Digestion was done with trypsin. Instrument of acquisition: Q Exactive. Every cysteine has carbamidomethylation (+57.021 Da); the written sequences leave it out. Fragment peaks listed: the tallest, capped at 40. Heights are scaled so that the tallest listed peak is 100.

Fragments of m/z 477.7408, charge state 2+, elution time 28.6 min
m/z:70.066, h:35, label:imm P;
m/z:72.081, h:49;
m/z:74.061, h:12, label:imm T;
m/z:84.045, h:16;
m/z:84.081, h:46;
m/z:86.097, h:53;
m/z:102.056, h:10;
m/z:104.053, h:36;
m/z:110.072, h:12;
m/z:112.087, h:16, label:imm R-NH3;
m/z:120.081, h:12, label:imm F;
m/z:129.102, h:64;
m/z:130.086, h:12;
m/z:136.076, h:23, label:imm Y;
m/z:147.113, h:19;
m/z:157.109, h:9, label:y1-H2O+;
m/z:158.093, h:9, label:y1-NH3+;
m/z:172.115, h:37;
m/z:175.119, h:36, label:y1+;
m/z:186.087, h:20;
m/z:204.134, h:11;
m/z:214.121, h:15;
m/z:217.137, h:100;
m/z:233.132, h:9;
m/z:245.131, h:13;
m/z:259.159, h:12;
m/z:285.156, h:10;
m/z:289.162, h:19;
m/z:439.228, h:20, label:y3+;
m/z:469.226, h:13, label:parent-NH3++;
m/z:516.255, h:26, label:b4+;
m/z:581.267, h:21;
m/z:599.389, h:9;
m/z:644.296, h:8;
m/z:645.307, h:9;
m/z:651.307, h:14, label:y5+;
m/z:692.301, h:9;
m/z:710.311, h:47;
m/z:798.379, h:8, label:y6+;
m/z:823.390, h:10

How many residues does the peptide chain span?
Peptide length = 7 residues.

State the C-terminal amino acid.
R (arginine).

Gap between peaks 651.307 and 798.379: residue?
The match is phenylalanine (F): gap 147.072, residue mass 147.068.

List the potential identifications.
RFPDYTR (strong)

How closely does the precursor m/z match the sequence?
The error is -5.1 ppm, given a calculated m/z of 477.7432.

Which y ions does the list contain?
y1, y3, y5 and y6.

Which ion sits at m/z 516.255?
Assignment for m/z 516.255: b4+, i.e. the first 4 residues (RFPD), charge 1+.

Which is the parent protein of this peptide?
Uncharacterized protein (DPMN_063739, A0A9D4CB34), residues 59 to 65.